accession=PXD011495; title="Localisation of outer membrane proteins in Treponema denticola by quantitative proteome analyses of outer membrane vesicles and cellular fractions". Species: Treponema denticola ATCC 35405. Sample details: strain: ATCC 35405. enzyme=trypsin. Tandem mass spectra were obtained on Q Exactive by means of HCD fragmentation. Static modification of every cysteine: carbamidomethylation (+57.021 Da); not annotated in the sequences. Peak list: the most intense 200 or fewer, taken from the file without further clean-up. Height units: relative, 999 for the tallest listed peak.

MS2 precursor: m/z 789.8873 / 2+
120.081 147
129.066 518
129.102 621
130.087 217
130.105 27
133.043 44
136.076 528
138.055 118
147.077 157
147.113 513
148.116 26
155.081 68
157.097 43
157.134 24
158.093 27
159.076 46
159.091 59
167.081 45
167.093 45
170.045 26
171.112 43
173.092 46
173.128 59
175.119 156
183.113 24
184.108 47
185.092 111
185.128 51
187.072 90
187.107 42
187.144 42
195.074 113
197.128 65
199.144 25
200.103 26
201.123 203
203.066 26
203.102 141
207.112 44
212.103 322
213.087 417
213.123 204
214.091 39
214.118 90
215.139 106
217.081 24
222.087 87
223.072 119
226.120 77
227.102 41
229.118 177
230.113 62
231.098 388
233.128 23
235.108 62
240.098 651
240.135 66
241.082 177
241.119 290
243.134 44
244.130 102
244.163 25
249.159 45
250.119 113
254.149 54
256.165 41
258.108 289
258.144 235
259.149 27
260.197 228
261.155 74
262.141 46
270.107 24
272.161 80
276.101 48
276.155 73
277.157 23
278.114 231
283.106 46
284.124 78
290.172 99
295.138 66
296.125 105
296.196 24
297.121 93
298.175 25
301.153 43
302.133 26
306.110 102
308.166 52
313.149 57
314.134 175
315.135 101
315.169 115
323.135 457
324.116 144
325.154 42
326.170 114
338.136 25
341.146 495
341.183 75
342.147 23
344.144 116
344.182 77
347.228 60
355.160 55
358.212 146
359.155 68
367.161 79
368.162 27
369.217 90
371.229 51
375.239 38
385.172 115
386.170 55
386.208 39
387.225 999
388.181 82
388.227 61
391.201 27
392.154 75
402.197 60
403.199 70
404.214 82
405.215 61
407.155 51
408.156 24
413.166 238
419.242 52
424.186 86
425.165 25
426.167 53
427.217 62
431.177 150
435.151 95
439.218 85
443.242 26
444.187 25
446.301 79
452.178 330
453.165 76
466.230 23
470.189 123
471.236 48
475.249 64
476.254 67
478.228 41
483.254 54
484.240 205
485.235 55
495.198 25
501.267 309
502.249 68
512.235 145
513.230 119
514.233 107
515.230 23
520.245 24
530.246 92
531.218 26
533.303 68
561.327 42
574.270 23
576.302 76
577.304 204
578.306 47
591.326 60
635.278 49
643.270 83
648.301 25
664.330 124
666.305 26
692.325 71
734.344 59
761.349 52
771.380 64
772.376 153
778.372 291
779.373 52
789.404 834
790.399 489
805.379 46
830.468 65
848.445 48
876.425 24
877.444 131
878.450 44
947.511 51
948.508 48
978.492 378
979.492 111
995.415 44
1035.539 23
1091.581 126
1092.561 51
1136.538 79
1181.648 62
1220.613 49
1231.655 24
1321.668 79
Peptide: EQTEITVNYNPE(+14.02)K
Conf.: 90%
Modified residues: methylation on E12
Precursor error: +1.7 ppm
Intensity explained: 34%
Backbone bonds with an ion: 11 of 12
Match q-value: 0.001
Protein's organism: Treponema denticola
Neutral mass: 1577.760 Da
Residues whose order the peaks leave open: E1-Q2
Fragment annotation: y1-H2O at 129.102; y1-NH3 at 130.087; y1-H2O iso1 at 130.105; Y immonium at 136.076; y1 at 147.113; y1 iso1 at 148.116; a2 at 230.113; b2-H2O at 240.098; b2-NH3 at 241.082; b2 at 258.108; y2-H2O at 272.161; y2 at 290.172; internal-TVN at 315.169; internal-TEI-H2O at 326.170; b3-H2O at 341.146; b3-H2O iso1 at 342.147; internal-TEI at 344.182; internal-NPE(+14.02) at 355.160; b3 at 359.155; y3-H2O at 369.217; y3 at 387.225; y3 iso1 at 388.227; internal-NYN at 392.154; y7++ at 439.218; b4-H2O at 470.189; internal-TVNY at 478.228; y4-H2O at 483.254; y4-NH3 at 484.240; y4 at 501.267; y5 at 664.330; y6-NH3 at 761.349; y6 at 778.372; y6 iso1 at 779.373; y7 at 877.444; y7 iso1 at 878.450; y8 at 978.492; y8 iso1 at 979.492; y9 at 1091.581; y10 at 1220.613; y11 at 1321.668